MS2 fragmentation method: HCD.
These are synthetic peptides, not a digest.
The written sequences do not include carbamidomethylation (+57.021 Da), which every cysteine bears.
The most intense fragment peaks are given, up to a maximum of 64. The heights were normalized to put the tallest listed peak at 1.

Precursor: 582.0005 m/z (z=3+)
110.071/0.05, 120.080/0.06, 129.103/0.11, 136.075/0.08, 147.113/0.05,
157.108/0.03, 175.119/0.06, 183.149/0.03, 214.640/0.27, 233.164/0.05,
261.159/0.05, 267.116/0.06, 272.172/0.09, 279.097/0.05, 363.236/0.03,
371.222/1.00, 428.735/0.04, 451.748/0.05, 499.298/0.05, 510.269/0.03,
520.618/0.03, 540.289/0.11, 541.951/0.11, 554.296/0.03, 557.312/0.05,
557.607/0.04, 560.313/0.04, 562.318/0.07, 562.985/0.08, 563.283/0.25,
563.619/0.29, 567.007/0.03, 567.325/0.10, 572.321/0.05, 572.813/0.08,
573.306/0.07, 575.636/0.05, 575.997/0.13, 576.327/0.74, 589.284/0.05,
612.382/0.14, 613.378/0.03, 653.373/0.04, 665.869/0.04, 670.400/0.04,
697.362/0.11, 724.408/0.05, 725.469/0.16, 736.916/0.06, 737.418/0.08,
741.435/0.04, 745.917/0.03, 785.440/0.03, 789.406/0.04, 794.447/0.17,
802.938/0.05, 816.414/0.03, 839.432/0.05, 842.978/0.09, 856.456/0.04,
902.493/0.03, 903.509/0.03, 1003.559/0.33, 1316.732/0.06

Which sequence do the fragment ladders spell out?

At charge 3+, a precursor m/z of 582.0005 gives a neutral mass of 1742.980 Da.

We read the y series from the C-terminus, starting from water plus a proton (19.018):
y1 175.119: +156.101 = R
y2 272.172: +97.053 = P
y4 557.312: +285.140 = possibly E + R, or V + W (order not shown)
y5 670.400: +113.088 = L/I
y6 741.435: +71.035 = A
y7 856.456: +115.021 = D
Delta mass, final y ion to intact peptide (MH+): 887.53 = a gap that this step does not resolve

Here is the b series, read from the N-terminus and starting from a proton (1.007):
b ion 499.298: +498.291 = a gap that this step does not resolve
b ion 612.382: +113.084 = L/I
b ion 725.469: +113.087 = L/I
b ion 1003.559: +278.090 = possibly D + Y, or F + M, or M + M(+15.99) (order not shown)
b ion 1316.732: +313.173 = a gap that this step does not resolve
Mass difference, last b ion to MH+ minus H2O: 409.24 = a gap that this step does not resolve

The complement of y 856.456 lies 163.07 from b 725.469: Y
The complement of y 557.312 lies 129.05 from b 1316.732: E
The complement of y 272.172 lies 156.09 from b 1316.732: R

Sequence with mass gaps: [498.291 Da]LLYDALERPR. Leu and Ile weigh the same, so both are written L.

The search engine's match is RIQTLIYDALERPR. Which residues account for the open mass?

Gap 498.291 -> RIQT (498.291)
Peptide mass: 1742.979 Da (calculated).

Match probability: 99%
Assignments:
136.075: imm Y
157.108: y1-H2O
175.119: y1
214.640: y3++
272.172: y2
279.097: internal YD
363.236: b6++
371.222: y6++
428.735: y7++
499.298: b4
510.269: y8++
540.289: y4-NH3
557.312: y4
575.997: precursor-H2O+++
576.327: precursor-NH3+++
612.382: b5
653.373: y5-NH3
670.400: y5
724.408: y6-NH3
725.469: b6
736.916: b12++
737.418: b12++ 13C
741.435: y6
785.440: b13++
794.447: y13++
839.432: y7-NH3
856.456: y7
1003.559: b8
1316.732: b11